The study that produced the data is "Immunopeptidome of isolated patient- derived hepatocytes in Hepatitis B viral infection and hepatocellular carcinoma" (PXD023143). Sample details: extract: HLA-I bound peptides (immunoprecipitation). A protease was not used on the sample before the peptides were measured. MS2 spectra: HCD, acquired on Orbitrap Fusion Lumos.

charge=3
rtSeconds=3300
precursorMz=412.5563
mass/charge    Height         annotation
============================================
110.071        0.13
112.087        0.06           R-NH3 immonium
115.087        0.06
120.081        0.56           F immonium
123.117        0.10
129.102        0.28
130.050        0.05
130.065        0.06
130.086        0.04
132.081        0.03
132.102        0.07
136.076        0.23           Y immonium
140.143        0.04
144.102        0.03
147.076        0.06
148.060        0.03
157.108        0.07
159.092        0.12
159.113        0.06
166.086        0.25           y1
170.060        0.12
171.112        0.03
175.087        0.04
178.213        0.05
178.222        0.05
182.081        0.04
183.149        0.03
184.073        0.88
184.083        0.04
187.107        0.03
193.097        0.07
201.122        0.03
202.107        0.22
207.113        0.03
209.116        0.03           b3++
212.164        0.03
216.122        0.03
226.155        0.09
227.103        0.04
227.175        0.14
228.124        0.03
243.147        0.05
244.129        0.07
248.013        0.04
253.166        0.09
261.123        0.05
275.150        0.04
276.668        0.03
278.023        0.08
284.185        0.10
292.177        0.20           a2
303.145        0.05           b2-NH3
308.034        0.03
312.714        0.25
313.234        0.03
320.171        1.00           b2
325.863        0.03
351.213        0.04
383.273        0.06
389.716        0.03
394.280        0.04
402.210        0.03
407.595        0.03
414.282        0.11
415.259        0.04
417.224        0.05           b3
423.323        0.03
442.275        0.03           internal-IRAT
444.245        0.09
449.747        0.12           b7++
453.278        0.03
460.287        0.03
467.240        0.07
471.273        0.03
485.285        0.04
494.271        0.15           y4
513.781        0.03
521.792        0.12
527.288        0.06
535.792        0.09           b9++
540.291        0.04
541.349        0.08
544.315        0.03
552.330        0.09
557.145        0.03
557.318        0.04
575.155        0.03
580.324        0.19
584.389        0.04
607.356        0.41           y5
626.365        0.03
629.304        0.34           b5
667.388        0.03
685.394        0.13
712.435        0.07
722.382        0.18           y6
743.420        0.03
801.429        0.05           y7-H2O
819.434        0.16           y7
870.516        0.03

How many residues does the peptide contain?
Peptide length = 10 residues.

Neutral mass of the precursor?
Take the m/z, subtract 1.00728, multiply what remains by 3, and you get 1234.647 Da.

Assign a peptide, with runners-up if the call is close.
RYPPDIRATF
Conf.: 0.99
Other contenders: n/a